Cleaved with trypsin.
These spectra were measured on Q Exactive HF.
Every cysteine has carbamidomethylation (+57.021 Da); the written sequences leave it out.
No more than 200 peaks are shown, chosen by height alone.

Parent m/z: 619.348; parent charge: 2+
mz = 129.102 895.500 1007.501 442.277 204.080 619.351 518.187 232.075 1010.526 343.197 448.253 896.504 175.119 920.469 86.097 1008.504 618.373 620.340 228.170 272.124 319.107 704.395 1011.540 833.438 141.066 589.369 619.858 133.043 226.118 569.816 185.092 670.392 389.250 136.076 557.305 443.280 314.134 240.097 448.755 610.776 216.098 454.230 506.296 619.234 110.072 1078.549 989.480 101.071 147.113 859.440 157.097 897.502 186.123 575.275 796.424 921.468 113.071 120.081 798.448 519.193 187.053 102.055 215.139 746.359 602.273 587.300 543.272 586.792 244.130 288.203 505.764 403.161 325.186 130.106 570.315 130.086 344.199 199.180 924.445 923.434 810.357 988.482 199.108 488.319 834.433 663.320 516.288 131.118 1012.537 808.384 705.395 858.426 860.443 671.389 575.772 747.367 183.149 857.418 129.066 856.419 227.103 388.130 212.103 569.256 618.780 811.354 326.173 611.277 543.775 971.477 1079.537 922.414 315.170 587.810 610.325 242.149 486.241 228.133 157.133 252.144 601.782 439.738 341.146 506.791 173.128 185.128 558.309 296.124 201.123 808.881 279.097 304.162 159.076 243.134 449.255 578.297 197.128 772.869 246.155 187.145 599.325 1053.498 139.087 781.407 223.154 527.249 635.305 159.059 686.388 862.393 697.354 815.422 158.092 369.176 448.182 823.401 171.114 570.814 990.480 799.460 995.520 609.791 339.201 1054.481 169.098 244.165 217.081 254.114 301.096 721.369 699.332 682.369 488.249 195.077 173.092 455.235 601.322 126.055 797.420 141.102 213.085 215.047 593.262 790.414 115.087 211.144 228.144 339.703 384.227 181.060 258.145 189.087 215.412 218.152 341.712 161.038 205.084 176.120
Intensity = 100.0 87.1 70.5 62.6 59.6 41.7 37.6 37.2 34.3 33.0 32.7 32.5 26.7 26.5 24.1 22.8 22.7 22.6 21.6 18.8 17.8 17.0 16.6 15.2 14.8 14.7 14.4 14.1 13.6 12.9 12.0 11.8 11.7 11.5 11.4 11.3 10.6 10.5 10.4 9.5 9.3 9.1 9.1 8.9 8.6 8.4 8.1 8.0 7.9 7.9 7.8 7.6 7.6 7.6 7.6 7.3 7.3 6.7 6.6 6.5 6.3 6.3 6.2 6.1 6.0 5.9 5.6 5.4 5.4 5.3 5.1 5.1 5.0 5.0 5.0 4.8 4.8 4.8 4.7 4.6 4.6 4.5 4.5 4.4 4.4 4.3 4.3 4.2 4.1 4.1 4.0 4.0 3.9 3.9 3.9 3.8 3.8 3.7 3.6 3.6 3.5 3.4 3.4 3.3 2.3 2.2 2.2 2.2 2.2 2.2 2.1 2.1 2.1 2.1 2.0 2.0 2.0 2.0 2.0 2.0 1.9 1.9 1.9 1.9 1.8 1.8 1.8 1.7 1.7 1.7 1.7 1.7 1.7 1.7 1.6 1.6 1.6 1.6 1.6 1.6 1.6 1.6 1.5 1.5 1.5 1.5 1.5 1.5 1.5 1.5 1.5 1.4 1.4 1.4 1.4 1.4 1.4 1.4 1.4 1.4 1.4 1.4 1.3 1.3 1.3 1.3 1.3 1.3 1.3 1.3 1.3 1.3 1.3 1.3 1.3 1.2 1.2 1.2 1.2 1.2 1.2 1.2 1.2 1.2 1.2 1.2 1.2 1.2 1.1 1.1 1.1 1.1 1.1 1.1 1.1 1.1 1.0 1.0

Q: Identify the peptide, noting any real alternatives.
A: VKDPQLDPVAR
How sure: confident, 99%

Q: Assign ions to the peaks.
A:
895.500 y_8
442.277 y_4
619.351 prec(2+)
1010.526 y_9
343.197 b_3
448.253 y_8(2+)
896.504 y_8+i
175.119 y_1
86.097 imm(L/I)
228.170 b_2
619.858 prec(2+)+i
569.816 y_10(2+)
670.392 y_6
557.305 y_5
443.280 y_4+i
448.755 y_8(2+)+i
454.230 int DPQL
101.071 imm(Q)
897.502 y_8+2i
796.424 b_7
798.448 y_7
505.764 y_9(2+)
325.186 b_3-H2O
570.315 y_10(2+)+i
344.199 b_3+i
671.389 y_6+i
326.173 b_3-NH3
439.738 y_8-NH3(2+)
341.146 int DPQ
558.309 y_5+i
449.255 y_8(2+)+2i
246.155 y_2
158.092 y_1-NH3
570.814 y_10(2+)+2i
339.201 int PQL
455.235 int DPQL+i
797.420 b_7+i
211.144 b_2-NH3
228.144 y_2-H2O
Further peaks fit a co-eluting peptide: CASSEDTVTLR, 2+, precursor 619.79. Ions: b_2 232.075, y_2 288.203, b_3 319.107, y_3 389.250, y_4 488.319, y_5 589.369, y_6 704.395, y_7 833.438, y_8 920.469, y_9 1007.501